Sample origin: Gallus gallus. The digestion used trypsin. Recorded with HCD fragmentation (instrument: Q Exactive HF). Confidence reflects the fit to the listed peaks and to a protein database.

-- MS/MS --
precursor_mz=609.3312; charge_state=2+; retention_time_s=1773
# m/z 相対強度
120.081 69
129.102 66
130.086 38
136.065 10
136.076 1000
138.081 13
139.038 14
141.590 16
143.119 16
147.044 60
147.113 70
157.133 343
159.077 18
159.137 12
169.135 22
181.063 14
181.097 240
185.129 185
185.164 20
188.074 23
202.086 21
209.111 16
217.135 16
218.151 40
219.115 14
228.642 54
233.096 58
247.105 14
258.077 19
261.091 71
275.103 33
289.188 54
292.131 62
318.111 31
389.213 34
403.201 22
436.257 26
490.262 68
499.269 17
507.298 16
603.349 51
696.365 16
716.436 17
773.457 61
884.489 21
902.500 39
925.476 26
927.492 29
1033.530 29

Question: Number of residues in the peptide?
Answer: Number of residues: 11.

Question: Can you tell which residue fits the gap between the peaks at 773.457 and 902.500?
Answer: For a gap of 129.043, the match is glutamate (E), with residue mass 129.043.

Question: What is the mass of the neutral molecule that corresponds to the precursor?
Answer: Using (m/z − 1.00728) × 2, the mass is 1216.648 Da.

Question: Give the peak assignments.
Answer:
147.113 y1 +K
389.213 y3 +NQ
490.262 y4 +T
603.349 y5 +L
716.436 y6 +I
773.457 y7 +G
902.500 y8 +E
1033.530 y9 +M
185.129 b2 +AL
129.102 y1-H2O
130.086 y1-NH3
884.489 y8-H2O
925.476 b9-H2O
157.133 a2
318.111 internal-MEG

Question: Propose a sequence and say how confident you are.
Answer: ALMEGILTNQK
Estimated confidence: near certain, 99%